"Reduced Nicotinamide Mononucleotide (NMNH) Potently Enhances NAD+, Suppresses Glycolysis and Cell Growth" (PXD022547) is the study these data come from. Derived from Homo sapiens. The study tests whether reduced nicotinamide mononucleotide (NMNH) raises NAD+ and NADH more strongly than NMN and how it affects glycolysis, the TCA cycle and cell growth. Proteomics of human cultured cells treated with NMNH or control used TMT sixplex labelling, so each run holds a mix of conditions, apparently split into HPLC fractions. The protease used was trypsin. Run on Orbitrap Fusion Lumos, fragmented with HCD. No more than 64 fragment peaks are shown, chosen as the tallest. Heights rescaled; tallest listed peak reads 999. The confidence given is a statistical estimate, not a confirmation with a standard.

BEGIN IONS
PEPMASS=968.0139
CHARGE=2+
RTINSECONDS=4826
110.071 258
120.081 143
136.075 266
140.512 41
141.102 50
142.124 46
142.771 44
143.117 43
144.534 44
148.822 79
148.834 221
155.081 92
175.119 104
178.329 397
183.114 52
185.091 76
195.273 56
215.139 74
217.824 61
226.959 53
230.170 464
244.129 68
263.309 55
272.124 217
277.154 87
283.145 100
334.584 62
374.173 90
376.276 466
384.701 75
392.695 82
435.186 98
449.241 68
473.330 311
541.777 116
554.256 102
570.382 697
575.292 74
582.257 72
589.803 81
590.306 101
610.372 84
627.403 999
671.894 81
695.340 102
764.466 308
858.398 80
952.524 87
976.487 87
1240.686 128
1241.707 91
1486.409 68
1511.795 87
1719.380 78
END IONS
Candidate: DGVYFLYEALHGPPK(tmt)
Estimated confidence: very high
Modified residues: a TMT 6/10/11-plex tag on K15 | Precursor error: -0.4 ppm | Share of listed intensity explained: 62%
Peak labels: y1 = 376.276 | y2 = 473.330 | y3 = 570.382 | y4 = 627.403 | y5 = 764.466 | y9 = 1240.686 | b3 = 272.124 | b4 = 435.186 | b5 = 582.257 | b6 = 695.340 | b7 = 858.398 | y4-NH3 = 610.372 | a3 = 244.129 | internal-GP = 155.081 | internal-LY = 277.154 | immonium H = 110.071 | immonium F = 120.081 | immonium Y = 136.075 | intact tag = 230.170